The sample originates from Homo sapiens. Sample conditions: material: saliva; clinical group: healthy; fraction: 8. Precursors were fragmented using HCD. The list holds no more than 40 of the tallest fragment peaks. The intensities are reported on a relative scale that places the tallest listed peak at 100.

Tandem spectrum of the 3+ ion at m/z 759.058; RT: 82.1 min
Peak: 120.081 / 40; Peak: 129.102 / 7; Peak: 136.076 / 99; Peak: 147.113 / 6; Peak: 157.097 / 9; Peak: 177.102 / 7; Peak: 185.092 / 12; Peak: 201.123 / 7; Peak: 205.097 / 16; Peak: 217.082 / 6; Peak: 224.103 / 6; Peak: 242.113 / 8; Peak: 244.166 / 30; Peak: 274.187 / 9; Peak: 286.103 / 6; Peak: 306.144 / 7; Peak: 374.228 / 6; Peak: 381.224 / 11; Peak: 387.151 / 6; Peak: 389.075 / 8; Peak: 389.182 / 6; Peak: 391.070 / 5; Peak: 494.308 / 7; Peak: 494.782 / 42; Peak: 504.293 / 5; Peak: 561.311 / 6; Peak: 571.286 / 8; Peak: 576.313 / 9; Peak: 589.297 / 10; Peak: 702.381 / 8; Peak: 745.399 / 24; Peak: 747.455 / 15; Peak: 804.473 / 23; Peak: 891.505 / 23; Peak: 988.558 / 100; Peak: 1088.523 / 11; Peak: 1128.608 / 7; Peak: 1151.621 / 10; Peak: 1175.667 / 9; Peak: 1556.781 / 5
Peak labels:
  147.113 y1 +K
  244.166 y2 +P
  381.224 y3 +H
  494.308 y4 +L
  747.455 y7 +PGV
  374.228 y7++
  804.473 y8 +G
  891.505 y9 +S
  988.558 y10 +P
  494.782 y10++
  1151.621 y11 +Y
  576.313 y11++
  205.097 b2 +FG
  306.144 b3 +T
  129.102 y1-H2O
  389.182 b4-H2O
  589.297 b6-H2O
  702.381 b7-H2O
  177.102 a2
  157.097 internal GV
  185.092 internal PS
  201.123 internal TV
  217.082 internal SE
  224.103 internal PSG-H2O
  242.113 internal PSG
  504.293 internal PGVLH
  120.081 imm. F
  136.076 imm. Y
Best match: FGTTTVISESTYPSGPGVLHPK (near certain)
Modified residues: none
Calculated monoisotopic mass: 2274.1532 Da
Matched intensity: 84%
Residues whose order the peaks leave open: F1-G2, T4-T11, P16-V18